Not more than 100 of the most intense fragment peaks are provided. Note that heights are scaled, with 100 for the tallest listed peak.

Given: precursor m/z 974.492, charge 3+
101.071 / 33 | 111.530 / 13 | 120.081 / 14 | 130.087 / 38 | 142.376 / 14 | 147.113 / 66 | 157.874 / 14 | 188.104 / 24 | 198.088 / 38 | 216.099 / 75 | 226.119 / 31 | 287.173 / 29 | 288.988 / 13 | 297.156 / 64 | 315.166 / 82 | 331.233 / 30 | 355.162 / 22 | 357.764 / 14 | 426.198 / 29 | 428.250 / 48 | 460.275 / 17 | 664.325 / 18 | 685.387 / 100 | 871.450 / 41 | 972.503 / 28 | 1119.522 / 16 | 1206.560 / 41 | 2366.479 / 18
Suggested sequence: NTVIVM(+15.99)TSNLGSQIIQSM(+15.99)TGEPQEAIK [very likely, 90%]
Calculated monoisotopic mass: 2920.4522 Da | Intensity explained: 88% | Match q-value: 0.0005 | From protein: Chaperone protein ClpB (clpB1, Q0K9H5) | Observed mass: 2920.454 Da
Peak annotations: 147.11 y(1); 331.23 y(3); 460.28 y(4); 685.39 y(6); 871.45 y(8); 972.50 y(9); 1119.52 y(10); 1206.56 y(11); 216.10 b(2); 315.17 b(3); 428.25 b(4); 130.09 y(1)-17; 198.09 b(2)-18; 297.16 b(3)-18; 188.10 a(2); 287.17 a(3); 226.12 int(PQ); 355.16 int(EPQ); 426.20 int(PQEA); 101.07 imm(Q)

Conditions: Sampled organism(s): Cupriavidus necator H16. Recorded for this sample: strain: Re2058/pCB113 (derived from H16); material: promoter pull-down eluate from crude protein extract; medium: mineral salts medium with canola oil and urea; treatment: promoter DNA pull-down. The protease here was trypsin. Mass spectrometer: Q Exactive HF. Fragment peaks have been charge-reduced to 1+ wherever their charge could be determined.